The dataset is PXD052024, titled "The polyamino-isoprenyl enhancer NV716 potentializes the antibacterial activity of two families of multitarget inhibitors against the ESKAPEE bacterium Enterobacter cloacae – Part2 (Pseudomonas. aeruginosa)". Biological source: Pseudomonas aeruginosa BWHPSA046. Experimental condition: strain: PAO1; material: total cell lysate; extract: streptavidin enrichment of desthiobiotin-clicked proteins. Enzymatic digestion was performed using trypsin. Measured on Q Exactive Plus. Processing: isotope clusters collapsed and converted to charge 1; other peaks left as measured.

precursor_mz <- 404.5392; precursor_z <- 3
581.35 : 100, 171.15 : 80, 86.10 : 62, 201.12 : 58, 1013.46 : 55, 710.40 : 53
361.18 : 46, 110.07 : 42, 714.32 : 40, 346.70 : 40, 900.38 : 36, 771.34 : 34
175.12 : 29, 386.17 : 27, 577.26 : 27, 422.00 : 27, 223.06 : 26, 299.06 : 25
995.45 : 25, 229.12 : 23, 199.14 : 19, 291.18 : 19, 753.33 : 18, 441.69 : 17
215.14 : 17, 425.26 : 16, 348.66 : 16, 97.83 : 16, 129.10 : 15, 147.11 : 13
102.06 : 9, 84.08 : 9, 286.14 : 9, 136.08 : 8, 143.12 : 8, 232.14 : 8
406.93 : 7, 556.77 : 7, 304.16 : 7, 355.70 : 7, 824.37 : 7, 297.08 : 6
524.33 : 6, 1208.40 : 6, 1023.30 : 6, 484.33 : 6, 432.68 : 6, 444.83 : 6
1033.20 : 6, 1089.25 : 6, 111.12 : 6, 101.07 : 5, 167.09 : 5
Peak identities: y(1) +R 175.12, y(2) +E(cam) 361.18, y(4) +TD 577.26, y(5) +H 714.32, y(6) +G 771.34, y(6)++ 386.17, y(7) +E 900.38, y(8) +L 1013.46, y(9)++ +V 556.77, b(2) +VV 199.14, y(5)-H2O++ 348.66, y(6)-H2O 753.33, y(7)-H2O++ 441.69, y(8)-H2O 995.45, a(2) 171.15, imm L/I 86.10, imm E 102.06, imm H 110.07
Candidate: VVLEGHTDE(cam)R - moderate